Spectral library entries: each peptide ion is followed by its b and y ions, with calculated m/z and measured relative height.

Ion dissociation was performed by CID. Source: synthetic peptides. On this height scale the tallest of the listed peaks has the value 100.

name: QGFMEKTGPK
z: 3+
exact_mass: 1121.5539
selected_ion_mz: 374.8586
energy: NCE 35
m_z: [122.586, 147.113, 151.097, 186.087, 201.621, 244.166, 265.668, 301.187, 330.190, 333.156, 361.171, 395.710, 402.235, 440.205, 464.196, 469.244, 488.731, 497.755, 530.330, 593.239, 659.372, 721.334, 790.413, 822.381, 879.403]
height: [1, 6, 1, 1, 9, 7, 39, 23, 78, 2, 3, 100, 55, 2, 1, 29, 47, 25, 11, 3, 4, 1, 1, 1, 1]
label: ["y2++", "y1", "y3++", "b2", "y4++", "y2", "y5++", "y3", "y6++", "b3", "b6++", "y7++", "y4", "b8++", "b4", "y8++", "b9++", "y9++", "y5", "b5", "y6", "b6", "y7", "b7", "b8"]

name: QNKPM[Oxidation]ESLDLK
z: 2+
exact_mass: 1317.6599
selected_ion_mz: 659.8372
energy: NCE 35
m_z: [243.109, 260.197, 288.174, 308.150, 371.204, 375.224, 416.187, 426.213, 468.257, 472.729, 488.308, 530.242, 538.786, 575.340, 595.808, 615.292, 704.383, 744.334, 831.367, 851.418, 944.451, 948.471, 1059.478, 1076.566, 1172.562, 1190.609]
height: [9, 100, 11, 3, 13, 11, 17, 5, 14, 9, 14, 35, 16, 52, 67, 53, 6, 8, 1, 11, 6, 67, 61, 6, 10, 10]
label: ["b2", "y2", "y5++", "b5++", "b3", "y3", "b7++", "y7++", "b4", "b8++", "y4", "b9++", "y9++", "y5", "y10++", "b5", "y6", "b6", "b7", "y7", "b8", "y8", "b9", "y9", "b10", "y10"]

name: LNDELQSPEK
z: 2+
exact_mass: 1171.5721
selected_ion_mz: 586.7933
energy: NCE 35
m_z: [228.134, 276.155, 343.161, 351.195, 373.208, 460.240, 472.204, 473.230, 530.251, 701.383, 713.346, 800.378, 830.425, 897.431, 945.452, 1026.474, 1059.495]
height: [20, 2, 13, 1, 35, 100, 25, 5, 8, 48, 31, 12, 27, 1, 90, 7, 13]
label: ["b2", "y2", "b3", "y6++", "y3", "y4", "b4", "y8++", "y9++", "y6", "b6", "b7", "y7", "b8", "y8", "b9", "y9"]

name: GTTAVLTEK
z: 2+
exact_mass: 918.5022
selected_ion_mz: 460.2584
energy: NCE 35
m_z: [147.113, 159.076, 260.124, 276.155, 295.181, 330.700, 331.161, 377.203, 381.224, 430.230, 490.287, 543.314, 589.356, 644.361, 660.393, 761.440, 773.404]
height: [3, 16, 4, 10, 4, 1, 24, 79, 90, 47, 70, 64, 99, 9, 57, 100, 6]
label: ["y1", "b2", "b3", "y2", "y5++", "y6++", "b4", "y3", "y7++", "b5", "y4", "b6", "y5", "b7", "y6", "y7", "b8"]

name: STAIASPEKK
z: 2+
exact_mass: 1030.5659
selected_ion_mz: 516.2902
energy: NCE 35
m_z: [147.113, 189.087, 260.124, 275.208, 330.190, 373.208, 386.732, 404.250, 422.250, 443.237, 444.245, 472.774, 501.303, 531.277, 588.335, 628.330, 659.372, 757.373, 772.456, 843.493, 885.468, 944.541]
height: [2, 5, 18, 34, 2, 12, 7, 1, 62, 3, 11, 26, 31, 7, 47, 1, 100, 23, 31, 24, 5, 1]
label: ["y1", "b2", "b3", "y2", "y6++", "b4", "y7++", "y3", "y8++", "b9++", "b5", "y9++", "y4", "b6", "y5", "b7", "y6", "b8", "y7", "y8", "b9", "y9"]

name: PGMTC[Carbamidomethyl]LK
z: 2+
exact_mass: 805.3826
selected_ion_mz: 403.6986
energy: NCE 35
m_z: [147.113, 155.081, 260.197, 261.141, 286.122, 326.661, 355.172, 387.170, 420.228, 521.275, 547.200, 652.316, 660.284, 709.337]
height: [9, 21, 6, 1, 7, 2, 2, 7, 7, 34, 7, 54, 12, 100]
label: ["y1", "b2", "y2", "y4++", "b3", "y5++", "y6++", "b4", "y3", "y4", "b5", "y5", "b6", "y6"]

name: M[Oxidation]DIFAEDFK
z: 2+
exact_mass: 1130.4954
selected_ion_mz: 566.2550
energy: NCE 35
m_z: [263.070, 294.181, 305.148, 376.154, 378.682, 409.208, 435.224, 492.737, 523.222, 538.251, 594.259, 609.288, 723.302, 756.356, 838.329, 869.440, 984.467, 985.397]
height: [21, 16, 1, 48, 1, 10, 2, 2, 10, 71, 4, 30, 5, 100, 15, 22, 5, 4]
label: ["b2", "y2", "y5++", "b3", "y6++", "y3", "y7++", "y8++", "b4", "y4", "b5", "y5", "b6", "y6", "b7", "y7", "y8", "b8"]

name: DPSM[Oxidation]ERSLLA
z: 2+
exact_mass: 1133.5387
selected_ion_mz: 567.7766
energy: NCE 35
m_z: [203.139, 213.087, 280.182, 300.119, 316.223, 366.653, 403.255, 410.169, 418.221, 447.154, 461.737, 466.711, 510.263, 523.253, 559.356, 576.197, 688.399, 732.298, 819.330, 835.434, 922.466, 932.414, 1019.519, 1045.498]
height: [3, 1, 1, 1, 1, 1, 1, 1, 1, 1, 2, 10, 4, 100, 5, 1, 3, 2, 1, 1, 2, 17, 1, 1]
label: ["y2", "b2", "y5++", "b3", "y3", "b6++", "y4", "b7++", "y7++", "b4", "y8++", "b8++", "y9++", "b9++", "y5", "b5", "y6", "b6", "b7", "y7", "y8", "b8", "y9", "b9"]